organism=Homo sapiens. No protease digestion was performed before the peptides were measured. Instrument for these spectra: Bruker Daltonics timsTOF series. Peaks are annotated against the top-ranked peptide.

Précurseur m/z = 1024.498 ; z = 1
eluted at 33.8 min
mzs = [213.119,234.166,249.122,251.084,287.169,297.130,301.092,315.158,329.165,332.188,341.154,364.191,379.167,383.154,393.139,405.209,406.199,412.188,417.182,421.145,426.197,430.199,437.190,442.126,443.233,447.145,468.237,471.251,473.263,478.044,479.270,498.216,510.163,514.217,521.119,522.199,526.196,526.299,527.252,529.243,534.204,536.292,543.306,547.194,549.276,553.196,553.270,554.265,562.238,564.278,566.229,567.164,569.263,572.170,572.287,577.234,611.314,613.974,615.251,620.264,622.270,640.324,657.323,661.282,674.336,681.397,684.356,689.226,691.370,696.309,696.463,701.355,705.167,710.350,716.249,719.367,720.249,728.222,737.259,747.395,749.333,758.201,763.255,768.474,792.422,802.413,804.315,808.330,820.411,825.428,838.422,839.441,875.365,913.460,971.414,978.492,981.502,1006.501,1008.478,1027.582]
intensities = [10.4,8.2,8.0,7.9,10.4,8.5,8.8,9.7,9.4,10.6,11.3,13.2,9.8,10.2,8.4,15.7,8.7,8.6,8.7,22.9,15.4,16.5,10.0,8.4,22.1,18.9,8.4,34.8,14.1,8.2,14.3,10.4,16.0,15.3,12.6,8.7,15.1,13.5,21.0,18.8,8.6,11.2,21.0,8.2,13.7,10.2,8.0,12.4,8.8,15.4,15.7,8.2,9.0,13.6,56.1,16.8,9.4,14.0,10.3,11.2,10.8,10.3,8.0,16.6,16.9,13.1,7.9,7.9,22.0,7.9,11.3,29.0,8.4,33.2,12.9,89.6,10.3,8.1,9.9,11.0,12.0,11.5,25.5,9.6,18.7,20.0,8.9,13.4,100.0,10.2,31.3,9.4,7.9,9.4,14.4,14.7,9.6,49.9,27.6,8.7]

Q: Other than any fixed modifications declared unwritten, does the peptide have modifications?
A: No, none.

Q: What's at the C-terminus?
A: The residue is tryptophan (W).

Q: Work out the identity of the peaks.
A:
554.265: y4
710.350: y6 +GV
315.158: b3 +KEG
471.251: b5 +GV
572.287: b6 +T
719.367: b7 +F
820.411: b8 +T
749.333: y7-H2O
701.355: b7-H2O
802.413: b8-H2O
287.169: a3
691.370: a7
792.422: a8
1006.501: precursor-H2O
405.209: int GVTF

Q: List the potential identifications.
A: KEGGVTFTW, 99%

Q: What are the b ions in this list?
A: b3, b5, b6, b7 and b8.

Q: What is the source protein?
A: Signal transducer and activator of transcription 3 (STAT3, P40763), residues 615 to 623.

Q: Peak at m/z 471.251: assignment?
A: What appears at m/z 471.251 is b5, namely the first 5 residues (KEGGV), charge 1+.